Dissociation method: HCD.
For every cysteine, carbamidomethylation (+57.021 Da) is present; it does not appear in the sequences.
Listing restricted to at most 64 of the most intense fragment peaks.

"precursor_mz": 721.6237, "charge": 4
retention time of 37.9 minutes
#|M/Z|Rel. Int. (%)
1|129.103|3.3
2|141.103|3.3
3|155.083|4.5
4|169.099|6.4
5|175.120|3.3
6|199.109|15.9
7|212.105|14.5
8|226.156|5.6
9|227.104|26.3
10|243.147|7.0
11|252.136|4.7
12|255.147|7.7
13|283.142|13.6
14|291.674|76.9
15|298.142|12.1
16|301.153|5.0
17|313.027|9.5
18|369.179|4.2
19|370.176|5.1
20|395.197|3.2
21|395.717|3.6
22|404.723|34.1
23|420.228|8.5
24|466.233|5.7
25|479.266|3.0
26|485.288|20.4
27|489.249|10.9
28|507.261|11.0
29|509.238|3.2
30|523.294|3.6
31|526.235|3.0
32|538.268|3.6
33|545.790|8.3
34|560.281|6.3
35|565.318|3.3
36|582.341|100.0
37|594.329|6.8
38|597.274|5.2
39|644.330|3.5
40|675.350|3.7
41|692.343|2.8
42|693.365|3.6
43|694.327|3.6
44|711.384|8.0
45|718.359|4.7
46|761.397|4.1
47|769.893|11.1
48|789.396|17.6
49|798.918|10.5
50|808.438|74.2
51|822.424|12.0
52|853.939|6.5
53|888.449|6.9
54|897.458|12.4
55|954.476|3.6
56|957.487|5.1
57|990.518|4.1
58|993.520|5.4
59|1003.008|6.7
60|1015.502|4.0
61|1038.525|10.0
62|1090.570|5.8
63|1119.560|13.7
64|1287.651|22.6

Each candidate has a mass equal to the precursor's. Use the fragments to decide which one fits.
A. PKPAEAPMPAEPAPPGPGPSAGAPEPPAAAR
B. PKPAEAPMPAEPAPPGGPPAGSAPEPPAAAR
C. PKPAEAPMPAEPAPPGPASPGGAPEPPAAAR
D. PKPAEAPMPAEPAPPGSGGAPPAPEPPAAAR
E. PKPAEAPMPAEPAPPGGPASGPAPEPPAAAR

The answer is C, PKPAEAPMPAEPAPPGPASPGGAPEPPAAAR. Totals of matched b and y ions: 21 for A, 21 for B, 26 for C, 22 for D and 22 for E.

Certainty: near certain
Annotated peaks:
m/z 141.10: int. PA-CO
m/z 155.08: int. PG
m/z 169.10: int. PA
m/z 175.12: y1
m/z 199.11: int. EP-CO
m/z 212.11: int. PGG
m/z 226.16: b2
m/z 227.10: int. EP
m/z 243.15: y5 2+
m/z 252.14: int. PPG
m/z 283.14: int. PGGA
m/z 291.67: y6 2+
m/z 298.14: int. PAE
m/z 369.18: int. PAEA
m/z 395.20: int. PAEP
m/z 395.72: y8-H2O 2+
m/z 404.72: y8 2+
m/z 420.23: int. PAPPG
m/z 466.23: int. PAEAP
m/z 485.29: y5
m/z 507.26: int. PPGPAS
m/z 509.24: int. PGGAPE
m/z 523.29: b5
m/z 526.24: int. PMPAE
m/z 545.79: y12 2+
m/z 560.28: b11 2+
m/z 565.32: y6-NH3
m/z 582.34: y6
m/z 594.33: b6
m/z 597.27: int. PAEAPM
m/z 644.33: b13 2+
m/z 711.38: y7
m/z 769.89: b16 2+
m/z 798.92: y18 2+
m/z 808.44: y8
m/z 822.42: b8
m/z 853.94: b18 2+
m/z 888.45: b19-H2O 2+
m/z 897.46: b19 2+
m/z 990.52: b10
m/z 993.52: y11
m/z 1003.01: b22 2+
m/z 1038.53: b23 2+
m/z 1090.57: y12
m/z 1119.56: b11
m/z 1287.65: b13